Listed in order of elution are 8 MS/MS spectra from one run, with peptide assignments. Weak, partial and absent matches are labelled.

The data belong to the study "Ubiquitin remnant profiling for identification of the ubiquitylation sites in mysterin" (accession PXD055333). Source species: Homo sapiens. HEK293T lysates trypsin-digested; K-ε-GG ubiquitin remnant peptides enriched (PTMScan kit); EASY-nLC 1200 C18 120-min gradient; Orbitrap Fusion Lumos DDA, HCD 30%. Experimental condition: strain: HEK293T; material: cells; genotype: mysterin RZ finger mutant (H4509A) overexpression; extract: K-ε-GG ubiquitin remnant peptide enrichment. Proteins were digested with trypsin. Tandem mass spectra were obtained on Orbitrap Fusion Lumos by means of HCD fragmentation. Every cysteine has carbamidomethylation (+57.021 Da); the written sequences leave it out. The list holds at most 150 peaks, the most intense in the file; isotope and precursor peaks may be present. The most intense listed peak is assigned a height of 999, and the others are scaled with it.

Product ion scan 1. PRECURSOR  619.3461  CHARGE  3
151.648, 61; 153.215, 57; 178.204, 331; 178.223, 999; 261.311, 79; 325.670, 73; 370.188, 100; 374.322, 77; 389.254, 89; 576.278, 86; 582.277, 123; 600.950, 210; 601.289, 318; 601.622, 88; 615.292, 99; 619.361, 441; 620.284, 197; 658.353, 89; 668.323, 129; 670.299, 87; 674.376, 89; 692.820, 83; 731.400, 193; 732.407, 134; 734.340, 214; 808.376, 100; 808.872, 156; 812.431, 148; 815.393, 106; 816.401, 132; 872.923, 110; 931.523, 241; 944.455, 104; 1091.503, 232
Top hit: IK(gg)STNPGISIGDVAK(gg)K, 0.30
Measured neutral mass: 1855.016 Da
Fragment assignments: y2 (389.254); b5 (658.353); y5 (674.376); y6 (731.400); y6 13C (732.407); b7 (812.431); y8 (931.523)

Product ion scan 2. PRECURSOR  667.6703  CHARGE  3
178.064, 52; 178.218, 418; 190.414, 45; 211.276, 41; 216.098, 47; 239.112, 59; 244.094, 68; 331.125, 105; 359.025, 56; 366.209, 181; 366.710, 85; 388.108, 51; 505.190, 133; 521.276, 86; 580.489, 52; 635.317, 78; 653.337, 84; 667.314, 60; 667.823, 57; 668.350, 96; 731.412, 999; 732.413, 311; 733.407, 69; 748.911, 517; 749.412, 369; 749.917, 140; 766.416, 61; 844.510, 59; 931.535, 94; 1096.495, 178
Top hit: SSSQDPPEK(gg)SIPICTLK, 0.90
Bond coverage: 4 of 16 | Measured neutral mass: 1999.989 Da | Order not fixed by the main ion series: S1-D5, P6-K9, S10-I11, P12-I13, C14-K17
Fragment assignments: int. SQ (216.098); b3-H2O (244.094); int. SQD (331.125); y6++ (366.209); y6++ 13C (366.710); b5 (505.190); y4 (521.276); y6 (731.412); y6 13C (732.413); y12++ (748.911); y12++ 13C (749.412); y12++ 13C2 (749.917); y8 (931.535)

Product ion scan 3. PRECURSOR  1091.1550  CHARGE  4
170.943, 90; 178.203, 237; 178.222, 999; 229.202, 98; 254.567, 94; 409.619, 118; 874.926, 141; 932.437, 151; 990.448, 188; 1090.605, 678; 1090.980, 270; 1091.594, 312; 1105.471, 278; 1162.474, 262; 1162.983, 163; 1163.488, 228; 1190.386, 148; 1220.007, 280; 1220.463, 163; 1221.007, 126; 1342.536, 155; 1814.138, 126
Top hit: LAADEDDDDDDEEDDDEDDDDDDFDDEEAEEKAPVK(gg)K picked at isotope +1, 0.30; alternatively LAADEDDDDDDEEDDDEDDDDDDFDDEEAEEK(gg)APVKK picked at isotope +1, 0.15; alternatively LAADEDDDDDDEEDDDEDDDDDDFDDEEAEEKAPVKK(gg) picked at isotope +1, 0.15
Same sequence; the site is what is uncertain.
Measured neutral mass: 4360.591 Da (M+1 peak)
Fragment assignments, taking the likeliest candidate: y14++ (874.926); y15++ (932.437); y19++ (1162.474); y19++ 13C (1162.983); y19++ 13C2 (1163.488); b11 (1190.386); y20++ (1220.007)

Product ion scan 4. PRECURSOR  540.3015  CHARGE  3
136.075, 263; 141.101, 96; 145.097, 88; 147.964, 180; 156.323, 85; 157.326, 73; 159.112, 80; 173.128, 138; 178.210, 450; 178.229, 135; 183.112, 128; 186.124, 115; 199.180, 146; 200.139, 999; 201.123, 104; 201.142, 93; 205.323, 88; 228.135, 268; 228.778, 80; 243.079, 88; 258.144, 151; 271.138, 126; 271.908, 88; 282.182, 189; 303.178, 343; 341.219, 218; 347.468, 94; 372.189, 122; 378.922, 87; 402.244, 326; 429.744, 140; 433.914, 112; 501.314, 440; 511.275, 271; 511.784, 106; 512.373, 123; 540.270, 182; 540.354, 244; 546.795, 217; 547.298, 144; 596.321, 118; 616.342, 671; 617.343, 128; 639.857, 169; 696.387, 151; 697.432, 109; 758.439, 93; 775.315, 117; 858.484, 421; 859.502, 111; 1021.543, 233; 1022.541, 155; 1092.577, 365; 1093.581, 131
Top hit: NLLSVAYKN(deam)VVGGQR, 0.45; alternatively NLLSVAYKNVVGGQ(deam)R, 0.40
Same sequence; the site is what is uncertain.
Measured neutral mass: 1617.883 Da
Fragment assignments, taking the likeliest candidate: Imm-Y (136.075); int. LS-CO (173.128); int. LS-H2O (183.112); a2 (200.139); int. LS (201.123); a2 13C (201.142); b2 (228.135); int. SVA (258.144); y2 (303.178); b3 (341.219); y8++ (429.744); y9++ (511.275); y10++ (546.795); y10++ 13C (547.298); y11++ (596.321); y13++ (696.387); y8 (858.484); y9 (1021.543); y9 13C (1022.541); y10 (1092.577); y10 13C (1093.581)

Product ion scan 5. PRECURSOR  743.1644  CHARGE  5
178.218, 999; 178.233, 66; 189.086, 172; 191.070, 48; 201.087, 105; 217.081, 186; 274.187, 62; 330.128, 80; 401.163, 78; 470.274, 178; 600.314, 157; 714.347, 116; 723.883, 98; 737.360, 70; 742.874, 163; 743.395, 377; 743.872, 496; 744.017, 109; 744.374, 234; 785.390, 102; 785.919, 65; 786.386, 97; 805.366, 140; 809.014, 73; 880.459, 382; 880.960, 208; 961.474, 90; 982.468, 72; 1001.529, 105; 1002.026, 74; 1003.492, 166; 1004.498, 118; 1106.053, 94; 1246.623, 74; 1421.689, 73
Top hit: SEAEEAITSFN(deam)GHK(gg)PPGSSEPITVKFAANPNQNK, 0.55
Measured neutral mass: 3710.786 Da
Fragment assignments: a2 (189.086); b2 (217.081); int. EAE (330.128); int. AEEA (401.163); y5 (600.314); y6 (714.347); y7 (785.390); y7 13C (786.386); y9 (1003.492); y9 13C (1004.498)

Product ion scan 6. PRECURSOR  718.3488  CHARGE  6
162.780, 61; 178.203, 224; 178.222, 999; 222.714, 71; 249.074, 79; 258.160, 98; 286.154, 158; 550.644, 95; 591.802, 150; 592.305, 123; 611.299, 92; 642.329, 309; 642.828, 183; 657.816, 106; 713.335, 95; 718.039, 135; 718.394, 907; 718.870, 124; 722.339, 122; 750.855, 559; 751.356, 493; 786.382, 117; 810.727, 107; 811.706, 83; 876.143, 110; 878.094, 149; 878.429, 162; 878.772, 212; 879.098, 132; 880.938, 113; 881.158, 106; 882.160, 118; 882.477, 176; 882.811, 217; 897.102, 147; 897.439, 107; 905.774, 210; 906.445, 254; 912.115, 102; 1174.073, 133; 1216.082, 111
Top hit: VWGSIK(gg)GLTEGLHGFHVHEFGDNTAGCTSAGPHFNPLSR picked at isotope +1, 0.60
Measured neutral mass: 4304.049 Da (M+1 peak)
Fragment assignments: a2 (258.160); b2 (286.154); y11++ (591.802); y11++ 13C (592.305); y12++ (642.329); y12++ 13C (642.828); y13-H2O++ (713.335); y13++ (722.339); y14++ (750.855); y14++ 13C (751.356); y15++ (786.382); b23+++ (878.094); b23+++ 13C (878.429)

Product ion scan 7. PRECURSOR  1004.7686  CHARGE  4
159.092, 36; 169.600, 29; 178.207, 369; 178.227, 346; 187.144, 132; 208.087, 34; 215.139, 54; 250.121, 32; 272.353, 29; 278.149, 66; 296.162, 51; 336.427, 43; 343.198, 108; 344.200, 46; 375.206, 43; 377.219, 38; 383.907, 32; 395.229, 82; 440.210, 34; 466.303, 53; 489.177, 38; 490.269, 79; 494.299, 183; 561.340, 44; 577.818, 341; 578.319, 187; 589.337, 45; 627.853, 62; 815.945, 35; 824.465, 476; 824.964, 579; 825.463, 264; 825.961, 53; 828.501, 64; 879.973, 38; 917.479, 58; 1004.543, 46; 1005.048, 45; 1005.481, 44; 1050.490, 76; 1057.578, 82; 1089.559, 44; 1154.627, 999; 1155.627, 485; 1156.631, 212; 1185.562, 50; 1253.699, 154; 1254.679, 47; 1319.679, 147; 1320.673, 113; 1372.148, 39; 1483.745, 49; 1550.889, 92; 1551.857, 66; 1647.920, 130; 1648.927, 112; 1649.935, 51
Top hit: TIQFVDWCPTGFK(gg)VGINYQPPTVVPGGDLAK(gg)VQR, 0.25
Measured neutral mass: 4015.045 Da
Fragment assignments: Imm-W (159.092); a2 (187.144); b2 (215.139); int. PPT-H2O (278.149); int. PPT (296.162); b3 (343.198); b3 13C (344.200); int. QFV (375.206); int. PPTV (395.229); b4 (490.269); int. PPTVV (494.299); a5 (561.340); y10++ (577.818); y10++ 13C (578.319); b5 (589.337); y15-NH3++ (815.945); y15++ (824.465); y15++ 13C (824.964); y15++ 13C2 (825.463); y15++ 13C3 (825.961); y6 (828.501); y16-NH3++ (879.973); y9 (1057.578); y10 (1154.627); y10 13C (1155.627); y10 13C2 (1156.631); y11 (1253.699); y15 (1647.920); y15 13C (1648.927); y15 13C2 (1649.935)

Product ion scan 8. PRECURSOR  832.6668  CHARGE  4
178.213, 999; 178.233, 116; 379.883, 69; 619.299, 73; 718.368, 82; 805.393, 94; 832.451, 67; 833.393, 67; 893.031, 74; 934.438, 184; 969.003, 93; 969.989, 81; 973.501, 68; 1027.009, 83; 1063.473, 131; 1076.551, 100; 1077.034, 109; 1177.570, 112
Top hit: PTFPGIEEK(gg)FRPFYLSQLEESVEEDVK, 0.90
Bond coverage: 7 of 26 | Measured neutral mass: 3326.638 Da | Order not fixed by the main ion series: P1-L15, S16-Q17, E23-K27
Fragment assignments: y5 (619.299); y6 (718.368); y7 (805.393); y8 (934.438); b15++ (969.003); y9 (1063.473); b17++ (1076.551)